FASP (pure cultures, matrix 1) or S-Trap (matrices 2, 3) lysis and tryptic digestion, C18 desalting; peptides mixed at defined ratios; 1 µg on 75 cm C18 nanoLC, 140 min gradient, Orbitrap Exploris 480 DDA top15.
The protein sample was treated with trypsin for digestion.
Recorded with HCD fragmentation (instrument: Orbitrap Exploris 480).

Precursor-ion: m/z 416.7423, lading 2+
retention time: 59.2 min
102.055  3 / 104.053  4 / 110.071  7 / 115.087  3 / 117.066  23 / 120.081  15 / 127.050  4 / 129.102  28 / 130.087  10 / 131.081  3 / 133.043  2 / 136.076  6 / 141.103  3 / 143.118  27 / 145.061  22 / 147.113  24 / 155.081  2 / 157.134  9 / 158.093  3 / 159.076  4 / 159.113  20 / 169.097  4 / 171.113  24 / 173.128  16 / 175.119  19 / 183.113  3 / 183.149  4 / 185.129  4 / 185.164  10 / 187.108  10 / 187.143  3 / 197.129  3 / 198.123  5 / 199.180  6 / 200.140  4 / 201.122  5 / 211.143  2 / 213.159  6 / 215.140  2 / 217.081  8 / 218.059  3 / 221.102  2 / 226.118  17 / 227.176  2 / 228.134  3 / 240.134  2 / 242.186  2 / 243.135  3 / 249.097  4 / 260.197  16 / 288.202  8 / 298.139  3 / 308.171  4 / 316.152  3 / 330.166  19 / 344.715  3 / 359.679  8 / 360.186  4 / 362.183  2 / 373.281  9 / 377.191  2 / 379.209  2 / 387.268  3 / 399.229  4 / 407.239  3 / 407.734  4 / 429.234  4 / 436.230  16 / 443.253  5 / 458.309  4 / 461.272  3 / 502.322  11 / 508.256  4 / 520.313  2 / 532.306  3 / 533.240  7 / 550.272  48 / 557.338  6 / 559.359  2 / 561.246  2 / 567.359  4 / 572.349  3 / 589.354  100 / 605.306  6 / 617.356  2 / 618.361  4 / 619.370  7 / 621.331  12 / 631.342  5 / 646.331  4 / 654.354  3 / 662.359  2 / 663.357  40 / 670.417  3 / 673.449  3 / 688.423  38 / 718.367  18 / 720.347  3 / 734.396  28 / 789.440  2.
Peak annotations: 147.113 -> y1 | 260.197 -> y2 | 373.281 -> y3 | 502.322 -> y4 | 589.354 -> y5 | 688.423 -> y6 | 344.715 -> y6 2+ | 145.061 -> b2 | 129.102 -> y1-H2O | 130.087 -> y1-NH3 | 242.186 -> y2-H2O | 670.417 -> y6-H2O | 127.050 -> b2-H2O | 226.118 -> b3-H2O | 117.066 -> a2 | 407.734 -> precursor-H2O 2+ | 298.139 -> internal VSE-H2O | 316.152 -> internal VSE | 330.166 -> internal SEL | 429.234 -> internal VSEL | 443.253 -> internal SELL | 102.055 -> E immonium
Assignment: GSVSELLK
ID confidence: very strong
Formula: C36H65N9O13
Precursor mass error: -0.2 ppm
Cleavages seen: 6 of 7